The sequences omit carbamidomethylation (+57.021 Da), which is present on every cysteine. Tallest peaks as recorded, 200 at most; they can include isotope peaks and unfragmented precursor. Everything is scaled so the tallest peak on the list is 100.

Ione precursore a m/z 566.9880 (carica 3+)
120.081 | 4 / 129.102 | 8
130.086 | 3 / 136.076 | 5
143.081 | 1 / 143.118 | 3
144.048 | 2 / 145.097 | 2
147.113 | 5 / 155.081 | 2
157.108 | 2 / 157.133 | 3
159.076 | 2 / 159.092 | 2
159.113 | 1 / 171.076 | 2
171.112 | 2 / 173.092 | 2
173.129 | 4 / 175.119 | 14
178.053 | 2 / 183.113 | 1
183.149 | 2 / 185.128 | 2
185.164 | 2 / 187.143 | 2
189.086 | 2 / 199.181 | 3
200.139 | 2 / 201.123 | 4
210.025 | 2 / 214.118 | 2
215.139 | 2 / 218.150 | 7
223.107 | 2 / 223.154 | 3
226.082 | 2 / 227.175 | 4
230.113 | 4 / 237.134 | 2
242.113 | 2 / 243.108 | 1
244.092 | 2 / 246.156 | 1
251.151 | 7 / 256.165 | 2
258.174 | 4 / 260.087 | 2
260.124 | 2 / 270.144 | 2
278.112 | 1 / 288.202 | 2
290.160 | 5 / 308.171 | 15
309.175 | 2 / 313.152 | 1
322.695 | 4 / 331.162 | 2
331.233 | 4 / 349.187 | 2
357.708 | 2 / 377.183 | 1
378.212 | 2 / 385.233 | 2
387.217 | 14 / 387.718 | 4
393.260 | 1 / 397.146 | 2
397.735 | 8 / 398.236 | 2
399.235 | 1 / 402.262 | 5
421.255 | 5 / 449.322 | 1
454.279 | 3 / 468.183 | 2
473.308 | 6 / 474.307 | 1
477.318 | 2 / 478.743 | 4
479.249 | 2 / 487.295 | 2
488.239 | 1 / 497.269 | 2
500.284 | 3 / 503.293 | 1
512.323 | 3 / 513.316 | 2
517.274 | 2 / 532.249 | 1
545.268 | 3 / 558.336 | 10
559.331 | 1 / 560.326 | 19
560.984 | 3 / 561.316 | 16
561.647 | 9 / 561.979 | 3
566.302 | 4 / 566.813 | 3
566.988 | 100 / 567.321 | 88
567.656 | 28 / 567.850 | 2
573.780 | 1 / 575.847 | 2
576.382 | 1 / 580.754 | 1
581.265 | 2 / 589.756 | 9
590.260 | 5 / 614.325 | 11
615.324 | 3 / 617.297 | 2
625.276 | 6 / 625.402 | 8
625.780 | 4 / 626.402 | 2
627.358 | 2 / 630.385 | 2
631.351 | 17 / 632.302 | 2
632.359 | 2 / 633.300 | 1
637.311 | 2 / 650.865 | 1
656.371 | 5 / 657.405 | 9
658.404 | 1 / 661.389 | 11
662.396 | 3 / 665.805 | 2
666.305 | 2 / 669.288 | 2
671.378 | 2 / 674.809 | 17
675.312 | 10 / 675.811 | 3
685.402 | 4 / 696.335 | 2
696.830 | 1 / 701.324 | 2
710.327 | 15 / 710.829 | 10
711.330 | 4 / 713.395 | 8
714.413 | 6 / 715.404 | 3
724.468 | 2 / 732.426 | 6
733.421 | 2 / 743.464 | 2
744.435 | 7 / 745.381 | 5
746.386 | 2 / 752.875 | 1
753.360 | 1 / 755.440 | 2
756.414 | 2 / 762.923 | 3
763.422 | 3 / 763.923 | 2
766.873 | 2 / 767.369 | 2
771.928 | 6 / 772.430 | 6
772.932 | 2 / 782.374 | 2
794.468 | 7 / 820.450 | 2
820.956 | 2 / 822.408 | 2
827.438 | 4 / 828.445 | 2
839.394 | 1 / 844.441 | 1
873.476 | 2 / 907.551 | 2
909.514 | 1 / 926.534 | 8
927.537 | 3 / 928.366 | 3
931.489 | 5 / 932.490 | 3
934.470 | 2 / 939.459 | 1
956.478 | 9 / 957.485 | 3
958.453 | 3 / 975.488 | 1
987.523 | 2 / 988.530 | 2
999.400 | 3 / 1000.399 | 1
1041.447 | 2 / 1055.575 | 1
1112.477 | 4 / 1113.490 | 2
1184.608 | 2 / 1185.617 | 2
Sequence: RLELLVSDEELARR
Probability correct: 0.99
Modified residues: none
Formula: C72H127N23O24
Share of listed intensity explained: 40%
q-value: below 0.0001
From protein: Dihydroxy-acid dehydratase (ilvD, Q0RAS3)
Residues: 544-557
Precursor neutral mass: 1697.942 Da
Annotation: 175.119: y1, 402.262: y3, 258.174: y4^2, 322.695: y5^2, 387.217: y6^2, 975.488: y8, 650.865: y11^2, 771.928: y13^2, 399.235: b3, 512.323: b4, 625.402: b5, 724.468: b6, 926.534: b8, 1055.575: b9, 1184.608: b10, 762.923: b13^2, 157.108: y1-H2O, 385.233: y3-NH3, 627.358: y5-NH3, 378.212: y6-H2O^2, 958.453: y8-NH3, 794.468: b7-NH3, 560.984: precursor-H2O^3, 561.316: precursor-NH3^3, 566.988: precursor^3, 387.718: y6^2 13C, 561.647: precursor-NH3^3 13C, 561.979: precursor-NH3^3 13C2, 567.321: precursor^3 13C, 567.656: precursor^3 13C2, 626.402: b5 13C, 763.422: b13^2 13C, 763.923: b13^2 13C2, 772.430: y13^2 13C, 772.932: y13^2 13C2, 927.537: b8 13C, 1185.617: b10 13C

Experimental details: Sample from Frankia alni ACN14a. Sample conditions: strain: ACN14a. The protease here was trypsin. Data were collected on Q Exactive.